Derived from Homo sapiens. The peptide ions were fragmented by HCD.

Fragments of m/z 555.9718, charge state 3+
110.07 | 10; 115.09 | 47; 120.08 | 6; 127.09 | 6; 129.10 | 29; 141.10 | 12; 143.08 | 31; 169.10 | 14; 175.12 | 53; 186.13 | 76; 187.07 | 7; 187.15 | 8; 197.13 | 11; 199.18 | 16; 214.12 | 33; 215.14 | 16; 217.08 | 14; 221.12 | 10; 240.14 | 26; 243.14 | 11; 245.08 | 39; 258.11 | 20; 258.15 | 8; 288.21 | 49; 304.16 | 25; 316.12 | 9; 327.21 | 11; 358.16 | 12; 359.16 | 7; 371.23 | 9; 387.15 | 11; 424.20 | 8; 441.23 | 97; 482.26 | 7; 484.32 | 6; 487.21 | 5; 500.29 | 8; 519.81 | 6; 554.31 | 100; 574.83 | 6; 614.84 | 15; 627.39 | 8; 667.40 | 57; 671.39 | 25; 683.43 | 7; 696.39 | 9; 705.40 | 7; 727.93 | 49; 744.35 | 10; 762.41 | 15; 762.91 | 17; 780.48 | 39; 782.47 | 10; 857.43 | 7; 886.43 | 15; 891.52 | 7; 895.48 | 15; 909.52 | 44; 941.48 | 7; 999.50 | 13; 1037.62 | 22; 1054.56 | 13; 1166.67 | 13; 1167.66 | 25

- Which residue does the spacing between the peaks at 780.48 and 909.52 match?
  Observed 129.04, residue mass 129.04, matched to glutamate (E).

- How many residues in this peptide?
  The peptide has 13 residues.

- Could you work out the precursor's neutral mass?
  Using (m/z − 1.00728) × 3, the mass is 1664.894 Da.

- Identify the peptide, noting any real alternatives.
  1. EIEKEKELLIHER - 90%

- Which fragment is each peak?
  110.07: immonium H
175.12: y1
215.14: a2
221.12: y3 2+
243.14: b2
304.16: y2
371.23: int(IEK)
424.20: y3-NH3
441.23: y3
482.26: b4-H2O
484.32: int(KELL)
554.31: y4
574.83: y9-H2O 2+
667.40: y5
780.48: y6
891.52: y7-H2O
909.52: y7
1037.62: y8
1166.67: y9

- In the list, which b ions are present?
  b2.

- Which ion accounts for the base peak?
  The peak at m/z 554.31 is assigned to y4, which represents the last 4 residues (IHER), charge 1+.

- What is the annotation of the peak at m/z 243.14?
  The ion at m/z 243.14 is b2, corresponding to the first 2 residues (EI), charge 1+.

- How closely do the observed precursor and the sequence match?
  The calculated m/z equals 555.9772; accordingly, the error equals -9.7 ppm.